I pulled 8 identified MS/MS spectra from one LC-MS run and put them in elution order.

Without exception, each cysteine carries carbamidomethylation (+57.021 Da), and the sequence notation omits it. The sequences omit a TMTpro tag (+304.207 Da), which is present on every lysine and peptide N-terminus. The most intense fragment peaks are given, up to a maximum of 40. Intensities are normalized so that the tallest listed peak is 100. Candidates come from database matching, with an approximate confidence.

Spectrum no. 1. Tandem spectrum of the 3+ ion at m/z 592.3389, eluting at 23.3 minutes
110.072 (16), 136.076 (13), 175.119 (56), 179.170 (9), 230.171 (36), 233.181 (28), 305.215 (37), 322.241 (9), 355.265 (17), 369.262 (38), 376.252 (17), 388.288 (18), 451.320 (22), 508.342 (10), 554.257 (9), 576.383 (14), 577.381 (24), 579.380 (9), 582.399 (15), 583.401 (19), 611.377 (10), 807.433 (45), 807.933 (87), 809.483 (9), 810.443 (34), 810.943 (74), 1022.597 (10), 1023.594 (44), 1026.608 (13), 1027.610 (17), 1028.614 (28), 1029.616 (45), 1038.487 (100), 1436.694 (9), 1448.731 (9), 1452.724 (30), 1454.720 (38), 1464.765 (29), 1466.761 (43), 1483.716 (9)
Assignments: imm Y = 136.076; y1 = 175.119; cleaved tag = 305.215; b1(2+) = 369.262; y4 = 554.257; b6(2+) = 611.377; y9 = 1038.487
Putative peptide: KPSQTASYER
Certainty: 90%

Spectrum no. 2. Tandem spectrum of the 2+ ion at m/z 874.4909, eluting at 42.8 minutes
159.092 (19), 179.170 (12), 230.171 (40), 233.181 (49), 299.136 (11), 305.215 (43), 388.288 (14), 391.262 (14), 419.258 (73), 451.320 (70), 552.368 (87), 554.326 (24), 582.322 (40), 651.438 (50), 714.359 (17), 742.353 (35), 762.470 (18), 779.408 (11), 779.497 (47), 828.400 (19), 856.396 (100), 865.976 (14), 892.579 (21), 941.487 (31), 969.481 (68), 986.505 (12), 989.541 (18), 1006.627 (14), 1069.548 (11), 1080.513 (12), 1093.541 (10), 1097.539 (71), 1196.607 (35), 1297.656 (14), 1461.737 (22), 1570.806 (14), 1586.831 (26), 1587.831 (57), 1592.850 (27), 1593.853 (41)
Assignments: cleaved tag = 305.215; a1 = 391.262; b1 = 419.258; y1 = 451.320; y2 = 552.368; a2 = 554.326; b2 = 582.322; y3 = 651.438; a3 = 714.359; b3 = 742.353; y4-17 = 762.470; y4 = 779.497; a4 = 828.400; b4 = 856.396; precursor-17(2+) = 865.976; y5 = 892.579; a5 = 941.487; b5 = 969.481; y6 = 1006.627; a6 = 1069.548; b6-17 = 1080.513; b6 = 1097.539; b7 = 1196.607; b8 = 1297.656
Putative peptide: NYCNIQVTK
Certainty: 99%

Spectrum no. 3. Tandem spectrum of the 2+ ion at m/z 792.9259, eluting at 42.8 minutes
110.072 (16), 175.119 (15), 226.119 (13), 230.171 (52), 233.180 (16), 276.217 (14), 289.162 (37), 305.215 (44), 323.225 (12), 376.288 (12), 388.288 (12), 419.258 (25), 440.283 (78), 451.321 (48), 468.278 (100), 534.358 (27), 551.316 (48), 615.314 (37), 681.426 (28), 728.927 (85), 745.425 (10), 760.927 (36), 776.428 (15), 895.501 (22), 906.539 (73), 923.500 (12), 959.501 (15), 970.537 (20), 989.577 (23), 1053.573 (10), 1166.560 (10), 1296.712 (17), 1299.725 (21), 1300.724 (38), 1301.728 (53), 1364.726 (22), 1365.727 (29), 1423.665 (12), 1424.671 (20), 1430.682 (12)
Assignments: cleaved tag = 305.215; a1 = 440.283; y1 = 451.321; b1 = 468.278; y2-64 = 534.358; b2-64 = 551.316; b2 = 615.314; y3-64 = 681.426; y3 = 745.425; precursor-64(2+) = 760.927; b4-64 = 776.428; y5-64 = 906.539; b5-64 = 923.500; y5 = 970.537; y6-64 = 1053.573
Putative peptide: YM(ox)PQFM(ox)K
Certainty: 98%

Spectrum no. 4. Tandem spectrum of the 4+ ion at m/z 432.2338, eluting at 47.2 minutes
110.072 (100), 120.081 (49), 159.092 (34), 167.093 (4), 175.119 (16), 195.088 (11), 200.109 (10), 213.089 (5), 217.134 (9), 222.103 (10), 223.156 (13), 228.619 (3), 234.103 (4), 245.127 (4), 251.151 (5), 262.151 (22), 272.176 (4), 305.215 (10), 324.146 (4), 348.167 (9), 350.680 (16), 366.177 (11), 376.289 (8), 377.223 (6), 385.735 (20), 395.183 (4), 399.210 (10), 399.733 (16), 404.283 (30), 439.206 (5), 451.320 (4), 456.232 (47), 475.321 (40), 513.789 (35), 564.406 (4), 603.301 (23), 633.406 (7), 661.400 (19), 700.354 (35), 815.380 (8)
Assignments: imm H = 110.072; imm F = 120.081; imm W = 159.092; GH-28 internal = 167.093; y1 = 175.119; GH internal = 195.088; y3(2+) = 200.109; DP internal = 213.089; HI-28 internal = 223.156; y4(2+) = 228.619; y2-17 = 245.127; HI internal = 251.151; y2 = 262.151; cleaved tag = 305.215; WH internal = 324.146; y6(2+) = 350.680; HID internal = 366.177; a1 = 376.289; AWH internal = 395.183; y3 = 399.210; b4(2+) = 399.733; b1 = 404.283; y4-17 = 439.206; y4 = 456.232; b2 = 475.321; b6(2+) = 513.789; y5 = 603.301; a3 = 633.406; b3 = 661.400; y6 = 700.354; y7 = 815.380
Putative peptide: VAWHIDPFGHSR
Certainty: 99%

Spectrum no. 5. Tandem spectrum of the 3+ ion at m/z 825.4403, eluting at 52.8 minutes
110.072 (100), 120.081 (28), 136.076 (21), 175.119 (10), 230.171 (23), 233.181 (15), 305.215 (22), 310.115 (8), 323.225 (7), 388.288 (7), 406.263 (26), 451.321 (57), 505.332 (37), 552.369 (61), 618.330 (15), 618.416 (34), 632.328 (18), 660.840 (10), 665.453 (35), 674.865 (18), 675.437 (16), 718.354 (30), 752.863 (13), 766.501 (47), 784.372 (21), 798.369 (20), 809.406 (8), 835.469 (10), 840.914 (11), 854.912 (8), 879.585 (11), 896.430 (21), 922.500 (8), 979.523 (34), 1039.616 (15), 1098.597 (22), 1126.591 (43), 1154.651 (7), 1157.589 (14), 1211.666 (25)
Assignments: imm H = 110.072; imm F = 120.081; cleaved tag = 305.215; HGD internal = 310.115; b1 = 406.263; y1 = 451.321; b2 = 505.332; y2 = 552.369; b3 = 618.416; b9(2+) = 632.328; b10(2+) = 660.840; y3 = 665.453; y9(2+) = 674.865; b4 = 675.437; b11(2+) = 718.354; y4 = 766.501; b12(2+) = 798.369; b5 = 835.469; b13(2+) = 854.912; y5 = 879.585; b14-18(2+) = 896.430; b6 = 922.500; b7 = 979.523; y6 = 1039.616; a8 = 1098.597; b8 = 1126.591; y7 = 1154.651; y8 = 1211.666
Putative peptide: TVIGCSGFHGDCLTLTK
Certainty: 99%

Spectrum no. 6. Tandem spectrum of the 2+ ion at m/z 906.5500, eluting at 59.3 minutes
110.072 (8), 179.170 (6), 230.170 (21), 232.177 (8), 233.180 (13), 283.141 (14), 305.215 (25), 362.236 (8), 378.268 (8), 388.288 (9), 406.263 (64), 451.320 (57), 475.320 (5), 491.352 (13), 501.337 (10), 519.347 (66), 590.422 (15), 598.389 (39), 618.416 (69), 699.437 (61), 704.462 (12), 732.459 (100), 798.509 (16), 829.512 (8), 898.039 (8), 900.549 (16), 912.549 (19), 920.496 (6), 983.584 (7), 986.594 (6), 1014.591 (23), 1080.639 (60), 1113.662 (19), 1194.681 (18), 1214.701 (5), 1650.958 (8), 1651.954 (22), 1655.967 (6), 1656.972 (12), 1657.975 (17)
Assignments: NPA internal = 283.141; cleaved tag = 305.215; a1 = 378.268; b1 = 406.263; y1 = 451.320; a2 = 491.352; b2-18 = 501.337; b2 = 519.347; a3 = 590.422; y2 = 598.389; b3 = 618.416; y3 = 699.437; a4 = 704.462; b4 = 732.459; y4 = 798.509; b5 = 829.512; precursor-17(2+) = 898.039; b6 = 900.549; y5 = 912.549; y6 = 983.584; a7 = 986.594; b7 = 1014.591; y7 = 1080.639; b8 = 1113.662; y8 = 1194.681; b9 = 1214.701
Putative peptide: TLVNPANVTFK
Certainty: 99%

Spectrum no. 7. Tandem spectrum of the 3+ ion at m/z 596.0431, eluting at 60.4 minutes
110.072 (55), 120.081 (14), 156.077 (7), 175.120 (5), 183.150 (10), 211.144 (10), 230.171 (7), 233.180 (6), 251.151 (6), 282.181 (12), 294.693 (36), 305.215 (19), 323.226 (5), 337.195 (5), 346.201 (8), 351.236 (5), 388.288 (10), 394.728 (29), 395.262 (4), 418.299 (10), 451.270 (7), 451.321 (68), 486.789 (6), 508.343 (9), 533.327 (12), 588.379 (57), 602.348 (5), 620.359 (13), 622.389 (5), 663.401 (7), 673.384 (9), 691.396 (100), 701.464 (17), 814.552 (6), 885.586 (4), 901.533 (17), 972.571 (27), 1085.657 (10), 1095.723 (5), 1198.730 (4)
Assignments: imm H = 110.072; PL-28 internal = 183.150; PL internal = 211.144; LH internal = 251.151; APL internal = 282.181; y2(2+) = 294.693; cleaved tag = 305.215; y3(2+) = 351.236; b1 = 418.299; y1 = 451.321; b2 = 533.327; y2 = 588.379; b3-18 = 602.348; b3 = 620.359; a4 = 663.401; b4-18 = 673.384; b4 = 691.396; y3 = 701.464; y4 = 814.552; y5 = 885.586; b6 = 901.533; b7 = 972.571; b8 = 1085.657; y7 = 1095.723; b9 = 1198.730
Putative peptide: IDSAPLALLHK
Certainty: 99%

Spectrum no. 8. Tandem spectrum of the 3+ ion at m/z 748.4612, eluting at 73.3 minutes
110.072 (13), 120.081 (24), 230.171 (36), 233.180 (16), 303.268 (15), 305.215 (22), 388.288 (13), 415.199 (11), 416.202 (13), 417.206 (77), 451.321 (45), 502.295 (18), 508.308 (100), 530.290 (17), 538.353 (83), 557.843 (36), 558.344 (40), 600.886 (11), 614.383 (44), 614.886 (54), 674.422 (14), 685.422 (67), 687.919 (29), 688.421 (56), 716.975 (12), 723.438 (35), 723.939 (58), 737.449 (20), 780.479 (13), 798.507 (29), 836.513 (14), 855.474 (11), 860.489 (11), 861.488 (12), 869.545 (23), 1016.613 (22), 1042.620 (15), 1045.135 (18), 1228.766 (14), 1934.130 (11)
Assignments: imm F = 120.081; cleaved tag = 305.215; y1 = 451.321; b3(2+) = 508.308; y2 = 538.353; b4(2+) = 557.843; b4(2+) iso1 = 558.344; b5(2+) = 614.383; y8(2+) = 614.886; y3 = 685.422; b6(2+) = 687.919; b7(2+) = 723.438; b7(2+) iso1 = 723.939; y4 = 798.507; y5 = 869.545; y6 = 1016.613; y8 = 1228.766
Putative peptide: KYDVLFALFSK
Certainty: 99%

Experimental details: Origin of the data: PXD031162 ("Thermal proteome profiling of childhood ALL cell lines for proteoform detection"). Organism of origin: Homo sapiens. Conditions of this sample: material: cells; health: childhood B cell precursor acute lymphoblastic leukemia; extract: soluble protein after heat treatment; fraction: 55. Digestion of the proteins employed trypsin. How were the spectra acquired? On Q Exactive HF, using HCD.